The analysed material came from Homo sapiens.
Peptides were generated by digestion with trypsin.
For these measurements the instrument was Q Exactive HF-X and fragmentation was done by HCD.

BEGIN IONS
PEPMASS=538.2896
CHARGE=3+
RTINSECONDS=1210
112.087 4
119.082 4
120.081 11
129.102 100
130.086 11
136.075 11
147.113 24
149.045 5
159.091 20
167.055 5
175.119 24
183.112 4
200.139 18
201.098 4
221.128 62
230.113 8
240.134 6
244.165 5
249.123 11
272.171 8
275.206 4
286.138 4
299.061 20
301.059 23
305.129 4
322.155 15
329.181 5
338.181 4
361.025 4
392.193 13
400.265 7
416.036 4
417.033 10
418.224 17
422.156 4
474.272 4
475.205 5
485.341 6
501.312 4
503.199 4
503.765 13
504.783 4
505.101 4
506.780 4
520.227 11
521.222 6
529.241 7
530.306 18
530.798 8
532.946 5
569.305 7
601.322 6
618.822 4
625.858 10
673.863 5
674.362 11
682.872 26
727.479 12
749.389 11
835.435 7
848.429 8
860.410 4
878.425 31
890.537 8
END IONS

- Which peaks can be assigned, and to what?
  147.113 y1 +K
400.265 y3 +PR
501.312 y4 +T
504.783 y8^2
569.305 y9^2 +E
682.872 y11^2 +NL
249.123 b2 +TF
129.102 y1-18
130.086 y1-17
673.863 y11-18^2
674.362 y11-17^2
221.128 a2
112.087 imm R-17
120.081 imm F

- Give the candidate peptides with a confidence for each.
  - TFNLEKQNHTPRK, 99%

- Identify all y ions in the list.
  y1, y3, y4, y8, y9 and y11.

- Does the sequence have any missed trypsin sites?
  2 altogether: after K6 and R12.